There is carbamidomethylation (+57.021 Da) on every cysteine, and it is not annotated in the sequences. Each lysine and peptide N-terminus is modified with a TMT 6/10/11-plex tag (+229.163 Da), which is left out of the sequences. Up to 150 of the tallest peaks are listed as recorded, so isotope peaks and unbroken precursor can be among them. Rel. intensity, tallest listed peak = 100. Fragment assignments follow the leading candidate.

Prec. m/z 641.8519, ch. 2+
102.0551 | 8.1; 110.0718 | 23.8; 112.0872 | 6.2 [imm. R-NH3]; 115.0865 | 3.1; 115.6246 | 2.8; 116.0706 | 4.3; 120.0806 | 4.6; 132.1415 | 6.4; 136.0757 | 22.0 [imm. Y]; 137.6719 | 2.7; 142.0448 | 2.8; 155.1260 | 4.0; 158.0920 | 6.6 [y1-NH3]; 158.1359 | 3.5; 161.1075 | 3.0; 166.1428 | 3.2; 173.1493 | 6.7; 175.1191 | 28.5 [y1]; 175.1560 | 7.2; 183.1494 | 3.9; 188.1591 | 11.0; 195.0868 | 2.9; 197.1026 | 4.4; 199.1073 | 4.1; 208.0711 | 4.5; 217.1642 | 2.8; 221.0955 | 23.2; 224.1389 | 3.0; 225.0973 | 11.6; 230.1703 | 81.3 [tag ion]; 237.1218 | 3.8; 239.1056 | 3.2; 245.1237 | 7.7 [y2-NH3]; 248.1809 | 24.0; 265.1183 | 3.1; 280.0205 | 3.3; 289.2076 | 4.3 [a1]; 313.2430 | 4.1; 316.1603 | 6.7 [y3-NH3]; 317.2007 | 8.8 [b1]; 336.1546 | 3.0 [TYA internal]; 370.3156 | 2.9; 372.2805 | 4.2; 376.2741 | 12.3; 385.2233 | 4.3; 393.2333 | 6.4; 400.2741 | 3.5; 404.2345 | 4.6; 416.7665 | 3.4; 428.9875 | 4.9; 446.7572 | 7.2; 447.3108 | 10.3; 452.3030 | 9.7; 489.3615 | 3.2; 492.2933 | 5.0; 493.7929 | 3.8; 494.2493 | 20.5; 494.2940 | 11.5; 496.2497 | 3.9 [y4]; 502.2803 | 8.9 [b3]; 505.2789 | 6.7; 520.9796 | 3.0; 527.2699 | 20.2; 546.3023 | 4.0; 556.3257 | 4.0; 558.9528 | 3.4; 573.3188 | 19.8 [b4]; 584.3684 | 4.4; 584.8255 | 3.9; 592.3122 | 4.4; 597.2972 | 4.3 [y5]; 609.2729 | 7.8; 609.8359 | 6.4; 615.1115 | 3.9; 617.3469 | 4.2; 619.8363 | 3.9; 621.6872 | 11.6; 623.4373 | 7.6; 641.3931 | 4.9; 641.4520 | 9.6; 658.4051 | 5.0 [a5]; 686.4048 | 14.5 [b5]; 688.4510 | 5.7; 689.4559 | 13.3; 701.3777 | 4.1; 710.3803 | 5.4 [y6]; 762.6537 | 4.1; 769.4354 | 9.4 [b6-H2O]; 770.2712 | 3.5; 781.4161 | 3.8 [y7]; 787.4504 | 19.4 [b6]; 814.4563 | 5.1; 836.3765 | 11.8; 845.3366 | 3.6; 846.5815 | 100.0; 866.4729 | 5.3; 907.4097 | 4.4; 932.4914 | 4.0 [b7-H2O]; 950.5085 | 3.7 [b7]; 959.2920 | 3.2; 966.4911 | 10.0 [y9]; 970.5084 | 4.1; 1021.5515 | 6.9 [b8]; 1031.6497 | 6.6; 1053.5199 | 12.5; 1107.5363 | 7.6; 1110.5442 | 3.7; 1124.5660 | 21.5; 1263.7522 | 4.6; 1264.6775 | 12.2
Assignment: SGQAITYASR (very high, 99%)
Molecular formula: C52[13C]4H92N15[15N]O18
Error: +1.0 ppm
Matched intensity: 31%
Bonds covered: 8 of 9
Neutral mass: 1281.689 Da

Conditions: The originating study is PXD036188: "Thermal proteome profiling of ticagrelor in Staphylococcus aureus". Organism(s): Staphylococcus aureus. Sample conditions: tmt mix: ticagrelor doses and temperatures (2D thermal proteome profiling). The peptides come from proteins digested with trypsin. Source instrument: Q Exactive.